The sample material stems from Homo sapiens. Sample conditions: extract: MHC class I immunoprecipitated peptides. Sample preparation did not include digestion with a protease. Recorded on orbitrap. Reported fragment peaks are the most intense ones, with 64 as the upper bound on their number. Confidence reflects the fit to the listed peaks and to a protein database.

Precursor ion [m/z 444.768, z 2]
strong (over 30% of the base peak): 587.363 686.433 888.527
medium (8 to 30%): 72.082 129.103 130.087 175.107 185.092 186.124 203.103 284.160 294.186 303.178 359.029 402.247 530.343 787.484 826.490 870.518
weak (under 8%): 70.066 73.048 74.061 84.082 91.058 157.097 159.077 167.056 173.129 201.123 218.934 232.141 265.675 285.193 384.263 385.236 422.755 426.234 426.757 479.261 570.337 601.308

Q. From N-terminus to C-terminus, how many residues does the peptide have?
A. Length: 9 residues.

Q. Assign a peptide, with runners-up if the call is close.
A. TTVGKVAGR
Probability: 0.99

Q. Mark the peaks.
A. 72.08 imm(V) | 74.06 a1 | 84.08 imm(K-17) | 129.10 VG-28 internal | 157.10 VG internal | 173.13 TV-28 internal | 175.11 a2 | 185.09 b2-18 | 186.12 GK internal | 201.12 TV internal | 203.10 b2 | 232.14 y2 | 265.68 y5(2+) | 284.16 b3-18 | 285.19 VGK internal | 294.19 y6(2+) | 303.18 y3 | 384.26 VGKV internal | 385.24 y8-18(2+) | 402.25 y4 | 530.34 y5 | 570.34 y6-17 | 587.36 y6 | 686.43 y7 | 787.48 y8 | 888.53 prec

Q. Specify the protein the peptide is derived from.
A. A-kinase anchor protein 1, mitochondrial (AKAP1, Q92667), residues 366 to 374.